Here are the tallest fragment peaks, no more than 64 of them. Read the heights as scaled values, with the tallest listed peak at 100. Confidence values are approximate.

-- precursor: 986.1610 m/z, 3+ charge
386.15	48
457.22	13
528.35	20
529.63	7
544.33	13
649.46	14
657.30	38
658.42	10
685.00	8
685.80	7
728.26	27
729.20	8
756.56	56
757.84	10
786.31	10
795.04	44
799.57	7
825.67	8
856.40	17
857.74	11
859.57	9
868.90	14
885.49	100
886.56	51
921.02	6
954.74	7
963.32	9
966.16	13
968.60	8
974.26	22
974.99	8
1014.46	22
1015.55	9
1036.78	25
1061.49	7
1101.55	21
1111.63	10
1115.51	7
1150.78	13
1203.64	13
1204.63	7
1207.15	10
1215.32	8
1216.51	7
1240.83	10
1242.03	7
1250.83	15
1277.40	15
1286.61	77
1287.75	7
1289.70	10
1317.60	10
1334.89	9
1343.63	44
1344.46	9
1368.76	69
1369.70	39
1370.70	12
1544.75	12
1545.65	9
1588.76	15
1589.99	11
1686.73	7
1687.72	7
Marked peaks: y3 at 386.15 | y4 at 457.22 | y5 at 528.35 | y6 at 657.30 | y7 at 728.26 | y8 at 799.57 | y9 at 856.40 | y11 at 1014.46 | y12 at 1101.55 | y14 at 1289.70 | y17 at 1588.76 | y17(2+) at 795.04 | y22(2+) at 1036.78 | y25(2+) at 1207.15 | b3 at 544.33 | b5 at 756.56 | b6 at 885.49 | b8 at 1111.63 | b10(2+) at 649.46 | b11 at 1368.76 | b11(2+) at 685.00 | b21(2+) at 1115.51 | b23(2+) at 1215.32 | b24(2+) at 1250.83 | b25(2+) at 1286.61 | b26(2+) at 1343.63 | b14-H2O(2+) at 825.67 | b15-H2O(2+) at 868.90 | b25-H2O(2+) at 1277.40 | y17-NH3(2+) or y17-H2O(2+) at 786.31 | b22(2+) or y24(2+) at 1150.78 | y6+i at 658.42 | y7+i at 729.20 | b6+i at 886.56 | y11+i at 1015.55 | b11+i at 1369.70
Candidate: (tmt)-NSIIVEPEEGAPTTSTSGTGAAEAANPR [near certain]
PTMs: a TMT 6/10/11-plex tag on the N-terminus | Elemental formula: C120[13C]4H203N34[15N]O48 | Cleavages seen: 17 of 27 | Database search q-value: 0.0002 | Protein: Nucleolar pre-ribosomal-associated protein 1 (PAPYR_2787, A0ABQ8UR54) | Taxon: Paratrimastix pyriformis

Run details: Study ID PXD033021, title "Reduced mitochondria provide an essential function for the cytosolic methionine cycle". This sample is of Paratrimastix pyriformis origin. Recorded for this sample: material: cells; tmt channels: differential centrifugation subcellular fractions (LOPIT). Protein digestion was performed with trypsin. Fragmentation: CID; instrument: Orbitrap Fusion. Low-resolution MS/MS; allow 0.5 m/z on fragment masses.